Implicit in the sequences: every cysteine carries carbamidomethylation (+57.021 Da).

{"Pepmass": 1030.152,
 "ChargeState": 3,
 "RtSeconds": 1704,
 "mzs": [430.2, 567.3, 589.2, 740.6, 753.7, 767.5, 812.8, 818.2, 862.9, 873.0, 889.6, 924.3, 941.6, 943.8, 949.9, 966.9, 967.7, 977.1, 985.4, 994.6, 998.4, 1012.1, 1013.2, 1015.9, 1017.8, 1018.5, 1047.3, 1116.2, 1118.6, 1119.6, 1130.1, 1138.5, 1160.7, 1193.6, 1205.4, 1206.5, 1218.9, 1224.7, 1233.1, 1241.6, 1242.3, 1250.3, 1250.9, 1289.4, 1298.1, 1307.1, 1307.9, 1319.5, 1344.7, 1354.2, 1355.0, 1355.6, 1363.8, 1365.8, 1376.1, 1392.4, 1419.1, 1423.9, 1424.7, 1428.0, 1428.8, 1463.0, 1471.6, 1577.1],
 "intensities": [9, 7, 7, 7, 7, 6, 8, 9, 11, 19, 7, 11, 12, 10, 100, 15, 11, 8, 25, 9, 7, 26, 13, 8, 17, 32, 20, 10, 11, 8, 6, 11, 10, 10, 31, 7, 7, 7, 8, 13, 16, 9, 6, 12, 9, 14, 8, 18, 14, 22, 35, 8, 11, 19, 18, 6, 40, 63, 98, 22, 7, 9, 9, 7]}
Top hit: QIPLETDKTESTCGYCSAGCQIIIESK, near certain
Theoretical neutral mass: 3087.4199 Da
Bonds covered: 14 of 26
Order not fixed by the main ion series: Q1-I2, P3-L4, E5-S11, C13-Y15, G19-C20, S26-K27
Ions assigned: 589.2 = y5+ | 862.9 = b15++ | 873.0 = y15++ | 924.3 = y16++ | 949.9 = y25+++ | 998.4 = a9+ | 1047.3 = y9+ | 1118.6 = y10+ | 1119.6 = y10+ 13C | 1130.1 = b20++ | 1193.6 = b21++ | 1205.4 = y11+ | 1206.5 = y11+ 13C | 1241.6 = b22-H2O++ | 1242.3 = b11+ | 1250.3 = b22++ | 1298.1 = b23-H2O++ | 1307.1 = b23++ | 1319.5 = y23++ | 1355.0 = b24-H2O++ or b24-NH3++ | 1363.8 = b24++ | 1419.1 = b25-H2O++ | 1423.9 = y25++ | 1428.0 = b25++ | 1463.0 = b26-NH3++ or b26-H2O++ | 1471.6 = b26++ or y26-H2O++

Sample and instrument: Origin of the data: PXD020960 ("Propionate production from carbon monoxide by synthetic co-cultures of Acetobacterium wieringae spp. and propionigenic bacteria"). The study covers Acetobacterium wieringae and Anaerotignum neopropionicum DSM 3847. Conditions of this sample: strain: Acetobacterium wieringae strain JM + Anaerotignum neopropionicum DSM 3847; material: cell pellet; treatment: carbon monoxide with 20 mM acetate; medium: basal medium with 1 mM formate, 0.1 g/L yeast extract, 20 mM acetate, CO/N2/CO2 (50:30:20) headspace; time: day 4; extract: SDS lysate, in-gel trypsin digest; fraction: gel slice 1. Proteins were digested with trypsin. Spectra were acquired by CID fragmentation; the instrument was LTQ Orbitrap. The fragment scans are low resolution (about ±0.5 m/z).